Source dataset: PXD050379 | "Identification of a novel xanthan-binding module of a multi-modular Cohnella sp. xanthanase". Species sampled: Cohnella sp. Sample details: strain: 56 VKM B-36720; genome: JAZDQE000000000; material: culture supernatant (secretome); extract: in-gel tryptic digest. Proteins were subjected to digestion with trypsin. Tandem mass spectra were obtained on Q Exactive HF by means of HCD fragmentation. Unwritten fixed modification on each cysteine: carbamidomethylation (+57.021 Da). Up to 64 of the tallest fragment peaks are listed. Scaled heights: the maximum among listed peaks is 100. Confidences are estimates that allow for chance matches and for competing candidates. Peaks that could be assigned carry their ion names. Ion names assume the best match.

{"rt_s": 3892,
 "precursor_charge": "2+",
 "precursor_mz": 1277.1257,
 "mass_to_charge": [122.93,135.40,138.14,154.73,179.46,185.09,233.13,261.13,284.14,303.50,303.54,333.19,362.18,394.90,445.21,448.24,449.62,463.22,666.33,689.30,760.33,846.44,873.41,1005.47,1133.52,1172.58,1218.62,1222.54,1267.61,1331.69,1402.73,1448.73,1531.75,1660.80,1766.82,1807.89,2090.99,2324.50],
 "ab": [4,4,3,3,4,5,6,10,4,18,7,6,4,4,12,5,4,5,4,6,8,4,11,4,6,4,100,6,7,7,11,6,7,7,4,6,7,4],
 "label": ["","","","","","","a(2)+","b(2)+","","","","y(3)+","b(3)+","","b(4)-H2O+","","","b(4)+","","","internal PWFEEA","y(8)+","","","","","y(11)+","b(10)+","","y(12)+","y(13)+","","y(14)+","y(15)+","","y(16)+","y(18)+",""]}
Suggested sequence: M[Oxidation]ITTPWFEEAIPFQEAAEIGTR
Conf.: 0.99
Modified residues: oxidation on M1
Formula: C116H173N27O36S
Calculated monoisotopic mass: 2552.2257 Da
Bonds covered: 11 of 21
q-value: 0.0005
Neutral mass: 2552.237 Da
Order not shown by the fragments: M1-I2, P5-W6, P12-Q14, E15-I19, G20-R22